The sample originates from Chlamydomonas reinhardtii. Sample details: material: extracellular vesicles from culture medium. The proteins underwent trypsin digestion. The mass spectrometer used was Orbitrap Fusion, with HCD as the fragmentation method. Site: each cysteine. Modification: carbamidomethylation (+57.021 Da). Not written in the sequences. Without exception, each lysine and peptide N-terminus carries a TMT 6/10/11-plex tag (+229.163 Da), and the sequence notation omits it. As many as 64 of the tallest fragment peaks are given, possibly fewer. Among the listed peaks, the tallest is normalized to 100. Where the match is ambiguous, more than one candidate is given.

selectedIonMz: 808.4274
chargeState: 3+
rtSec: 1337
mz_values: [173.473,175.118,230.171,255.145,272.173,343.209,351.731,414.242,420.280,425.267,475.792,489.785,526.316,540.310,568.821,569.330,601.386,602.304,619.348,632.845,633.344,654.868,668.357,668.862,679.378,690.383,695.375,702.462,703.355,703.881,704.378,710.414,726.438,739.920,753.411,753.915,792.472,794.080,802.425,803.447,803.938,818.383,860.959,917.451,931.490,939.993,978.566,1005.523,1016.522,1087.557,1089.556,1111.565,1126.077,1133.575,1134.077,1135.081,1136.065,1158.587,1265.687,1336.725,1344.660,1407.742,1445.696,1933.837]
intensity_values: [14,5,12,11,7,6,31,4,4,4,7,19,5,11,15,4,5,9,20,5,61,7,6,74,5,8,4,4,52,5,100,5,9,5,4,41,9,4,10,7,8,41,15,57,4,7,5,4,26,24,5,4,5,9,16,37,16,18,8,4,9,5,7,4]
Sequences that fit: {"KDFETGEAAVVDTGMAAPR": "99%"}
PTMs: only the fixed ones | Share of listed intensity explained: 76% | Bond coverage: 17 of 18 | Species: Chlamydomonas reinhardtii | Precursor neutral mass: 2422.260 Da
Peak annotations: 175.118 -> y1, 230.171 -> whole tag, 255.145 -> y2-NH3, 272.173 -> y2, 343.209 -> y3, 351.731 -> b2^2, 414.242 -> y4, 425.267 -> b3^2, 489.785 -> b4^2, 540.310 -> b5^2, 568.821 -> b6^2, 602.304 -> y6, 633.344 -> b7^2, 668.862 -> b8^2, 695.375 -> b9-H2O^2, 702.462 -> b2, 703.355 -> y7, 704.378 -> b9^2, 753.915 -> b10^2, 802.425 -> precursor-H2O^3, 803.447 -> b11^2, 818.383 -> y8, 860.959 -> b12^2, 917.451 -> y9, 931.490 -> b14-NH3^2, 939.993 -> b14^2, 978.566 -> b4, 1005.523 -> b15^2, 1016.522 -> y10, 1087.557 -> y11, 1158.587 -> y12, 1265.687 -> b7, 1336.725 -> b8, 1344.660 -> y14, 1407.742 -> b9, 1445.696 -> y15